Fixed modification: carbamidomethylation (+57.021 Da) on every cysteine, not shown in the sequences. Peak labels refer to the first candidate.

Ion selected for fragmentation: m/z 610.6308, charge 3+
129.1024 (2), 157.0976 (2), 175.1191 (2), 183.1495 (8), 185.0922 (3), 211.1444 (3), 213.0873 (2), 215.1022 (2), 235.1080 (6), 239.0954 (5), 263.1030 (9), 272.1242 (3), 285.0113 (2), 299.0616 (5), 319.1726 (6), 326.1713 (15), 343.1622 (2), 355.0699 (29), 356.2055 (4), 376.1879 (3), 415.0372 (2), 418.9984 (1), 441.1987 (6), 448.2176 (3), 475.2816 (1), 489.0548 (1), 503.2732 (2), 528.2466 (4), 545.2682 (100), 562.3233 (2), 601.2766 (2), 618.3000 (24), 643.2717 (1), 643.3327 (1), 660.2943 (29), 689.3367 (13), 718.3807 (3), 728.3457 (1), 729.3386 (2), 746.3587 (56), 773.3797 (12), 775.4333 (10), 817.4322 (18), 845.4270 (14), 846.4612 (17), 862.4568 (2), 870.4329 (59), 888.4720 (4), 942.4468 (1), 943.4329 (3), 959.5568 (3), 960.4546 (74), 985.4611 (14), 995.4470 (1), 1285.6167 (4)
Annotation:
  129.1024 internal GV-CO
  157.0976 internal GV
  175.1191 y1
  183.1495 internal PL-CO
  185.0922 internal DP-CO
  211.1444 internal PL
  213.0873 internal DP
  215.1022 internal VD
  235.1080 internal FD-CO
  263.1030 internal FD
  272.1242 internal GVD
  319.1726 y3
  326.1713 internal DPL
  343.1622 internal DAGV
  356.2055 b3
  441.1987 internal DPLD
  448.2176 y4
  475.2816 a4
  503.2732 b4
  528.2466 y5-NH3
  545.2682 y5
  601.2766 b5-NH3
  618.3000 b5
  643.2717 y6-NH3
  660.2943 y6
  689.3367 b6
  728.3457 b7-H2O
  729.3386 b7-NH3
  746.3587 b7
  773.3797 y7
  817.4322 a8
  845.4270 b8
  870.4329 y8
  942.4468 b9-H2O
  943.4329 b9-NH3
  960.4546 b9
  985.4611 y9
  1285.6167 b12
ID: RAQFDAGVDPLDPESGR, very strong
Modified residues: none; Molecular formula: C77H120N24O28; Mass error: +0.1 ppm; Matched intensity: 85%; Backbone bonds with an ion: 13 of 16; Protein: DnaJ homolog subfamily C member 3 (LOC113493013, A0A7E5VE52); Precursor neutral mass: 1828.871 Da

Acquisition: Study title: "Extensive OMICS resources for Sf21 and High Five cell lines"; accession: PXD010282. Species listed for the study: Spodoptera frugiperda and Trichoplusia ni. Recorded for this sample: strain: High Five; material: cells; extract: tryptic peptides, high pH reversed-phase prefractionated; method: MaxQuant Andromeda peak list, HCD FTMS. Peptides were produced with trypsin as the protease. The software merged each recognised isotope cluster into one peak at charge 1.